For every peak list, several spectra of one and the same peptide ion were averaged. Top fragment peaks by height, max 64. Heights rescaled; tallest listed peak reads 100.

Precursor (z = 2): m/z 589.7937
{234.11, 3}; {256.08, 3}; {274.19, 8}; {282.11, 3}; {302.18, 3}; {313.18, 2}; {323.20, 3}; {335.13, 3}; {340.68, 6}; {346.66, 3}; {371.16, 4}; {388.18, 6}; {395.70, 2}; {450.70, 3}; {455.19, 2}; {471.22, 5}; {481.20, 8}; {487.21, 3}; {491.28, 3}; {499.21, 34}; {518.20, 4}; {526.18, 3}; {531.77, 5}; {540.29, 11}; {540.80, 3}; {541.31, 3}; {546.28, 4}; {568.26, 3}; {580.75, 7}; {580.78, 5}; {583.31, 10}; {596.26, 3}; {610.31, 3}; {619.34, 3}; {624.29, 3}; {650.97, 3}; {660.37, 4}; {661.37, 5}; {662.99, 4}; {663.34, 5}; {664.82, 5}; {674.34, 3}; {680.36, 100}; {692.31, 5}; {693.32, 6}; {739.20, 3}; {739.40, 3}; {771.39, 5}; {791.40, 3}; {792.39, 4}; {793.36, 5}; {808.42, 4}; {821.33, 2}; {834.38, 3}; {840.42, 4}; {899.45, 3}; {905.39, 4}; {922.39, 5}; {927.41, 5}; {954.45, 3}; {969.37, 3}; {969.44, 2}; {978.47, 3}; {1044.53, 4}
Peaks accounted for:
274.19,y2
583.31,y5
680.36,y6
340.68,y6++
808.42,y7
546.28,y10++
371.16,b4
499.21,b5
596.26,b6
693.32,b7
905.39,b9
663.34,y6-NH3
791.40,y7-NH3
395.70,y7-H2O++
282.11,b3-H2O
481.20,b5-H2O
471.22,a5
568.26,a6
580.78,p-H2O++
Candidate: SPDAQPPPDVR (0.99)
Modified residues: none
Matched intensity: 57%
Backbone bonds with an ion: 6 of 10
Order not shown by the fragments: P2-A4, P8-D9, V10-R11

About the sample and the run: The sample originates from Zea mays. Ion dissociation was performed by CID.